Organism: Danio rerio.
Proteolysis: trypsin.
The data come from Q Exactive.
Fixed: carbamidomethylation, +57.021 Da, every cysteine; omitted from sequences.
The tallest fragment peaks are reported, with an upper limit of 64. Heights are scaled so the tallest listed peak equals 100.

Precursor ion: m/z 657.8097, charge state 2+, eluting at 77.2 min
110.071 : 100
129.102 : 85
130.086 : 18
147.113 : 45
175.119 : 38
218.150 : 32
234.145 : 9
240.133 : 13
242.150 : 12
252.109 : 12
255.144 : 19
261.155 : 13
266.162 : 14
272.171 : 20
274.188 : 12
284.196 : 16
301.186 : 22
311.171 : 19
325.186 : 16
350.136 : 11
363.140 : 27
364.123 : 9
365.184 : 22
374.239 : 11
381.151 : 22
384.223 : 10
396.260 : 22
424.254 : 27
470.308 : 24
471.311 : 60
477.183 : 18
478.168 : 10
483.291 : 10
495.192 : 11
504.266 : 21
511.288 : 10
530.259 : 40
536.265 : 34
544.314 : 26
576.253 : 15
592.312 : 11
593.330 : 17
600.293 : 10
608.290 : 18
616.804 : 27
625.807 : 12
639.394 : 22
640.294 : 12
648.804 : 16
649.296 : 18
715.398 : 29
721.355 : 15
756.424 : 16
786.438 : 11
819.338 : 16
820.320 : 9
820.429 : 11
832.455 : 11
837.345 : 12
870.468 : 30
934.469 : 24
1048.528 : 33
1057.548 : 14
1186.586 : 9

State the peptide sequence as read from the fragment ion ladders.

The precursor m/z of 657.8097 at charge 2+ translates to a neutral mass of 1313.605 Da.

y ladder as read from the C-terminus, with water plus a proton (19.018) as the base:
y1 147.113: +128.095 = K
y2 218.150: +71.037 = A
y3 365.184: +147.034 = M(+15.99)
y5 592.312: +227.128 = a gap consistent with A + R, or L/I + N, or Q + V
y6 721.355: +129.043 = E
y7 820.429: +99.074 = V
y8 934.469: +114.040 = N
From the final y ion to the whole peptide (MH+): 380.14 = a gap, left open

b ions, from the N-terminus, starting at a proton (1.007):
b 381.151: +380.144 = a gap, left open
b 495.192: +114.041 = N
b 837.345: +342.153 = a gap, left open

Given the precursor mass, the b ion at 837.345 and the y ion at 592.312 break bonds that are 114.04 apart: N
Given the precursor mass, the b ion at 837.345 and the y ion at 365.184 break bonds that are 113.09 apart: L/I

Combined: [380.144 Da]NVENLM[Oxidation]AK. These steps give only the mass of each gap. Read L as L or I.

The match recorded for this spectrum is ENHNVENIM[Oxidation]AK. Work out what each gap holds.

Gap 380.144 -> ENH (380.144)
The whole peptide comes to 1313.603 Da, against 1313.605 measured.

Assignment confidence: confident
Marked peaks: immonium H = 110.071; y1-H2O = 129.102; y1-NH3 = 130.086; y1 = 147.113; y2 = 218.150; y3-CH4SO = 301.186; b3-H2O = 363.140; b3-NH3 = 364.123; y3 = 365.184; b3 = 381.151; b4-H2O = 477.183; b4-NH3 = 478.168; b4 = 495.192; y9-CH4SO²⁺ = 504.266; y9²⁺ = 536.265; b5-H2O = 576.253; y5 = 592.312; precursor-CH4SO²⁺ = 625.807; precursor-H2O²⁺ = 648.804; precursor-NH3²⁺ = 649.296; y6 = 721.355; y7-CH4SO = 756.424; b7-H2O = 819.338; b7-NH3 = 820.320; y7 = 820.429; b7 = 837.345; y8-CH4SO = 870.468; y8 = 934.469